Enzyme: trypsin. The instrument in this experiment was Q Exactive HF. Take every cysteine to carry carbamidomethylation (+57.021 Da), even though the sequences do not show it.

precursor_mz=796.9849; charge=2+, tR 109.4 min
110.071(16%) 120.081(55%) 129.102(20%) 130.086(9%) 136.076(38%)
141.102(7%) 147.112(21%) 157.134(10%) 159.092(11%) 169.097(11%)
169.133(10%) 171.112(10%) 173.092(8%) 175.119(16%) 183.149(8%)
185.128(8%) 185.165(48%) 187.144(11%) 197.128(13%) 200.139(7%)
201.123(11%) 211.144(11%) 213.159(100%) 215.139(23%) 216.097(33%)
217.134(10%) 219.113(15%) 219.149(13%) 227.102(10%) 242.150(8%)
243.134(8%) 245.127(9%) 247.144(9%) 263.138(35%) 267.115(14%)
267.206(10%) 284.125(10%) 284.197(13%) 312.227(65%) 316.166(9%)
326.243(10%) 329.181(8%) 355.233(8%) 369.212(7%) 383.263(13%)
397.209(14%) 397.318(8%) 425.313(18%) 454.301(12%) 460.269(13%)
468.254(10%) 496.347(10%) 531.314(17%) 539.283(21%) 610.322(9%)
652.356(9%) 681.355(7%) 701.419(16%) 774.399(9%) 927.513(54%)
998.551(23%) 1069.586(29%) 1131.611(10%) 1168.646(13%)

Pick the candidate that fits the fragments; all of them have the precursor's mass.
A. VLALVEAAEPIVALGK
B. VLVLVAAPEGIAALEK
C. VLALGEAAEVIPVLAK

B: VLVLVAAPEGIAALEK.

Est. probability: 0.99
Fragment annotation: 147.112 is y1 | 531.314 is y5 | 701.419 is y7 | 927.513 is y9 | 998.551 is y10 | 1069.586 is y11 | 1168.646 is y12 | 213.159 is b2 | 312.227 is b3 | 425.313 is b4 | 129.102 is y1-H2O | 130.086 is y1-NH3 | 185.165 is a2 | 397.318 is a4 | 242.150 is internal VAA | 284.125 is internal PEG | 284.197 is internal LVA | 326.243 is internal LVL | 355.233 is internal LVAA | 383.263 is internal VLVA | 397.209 is internal PEGI | 539.283 is internal PEGIAA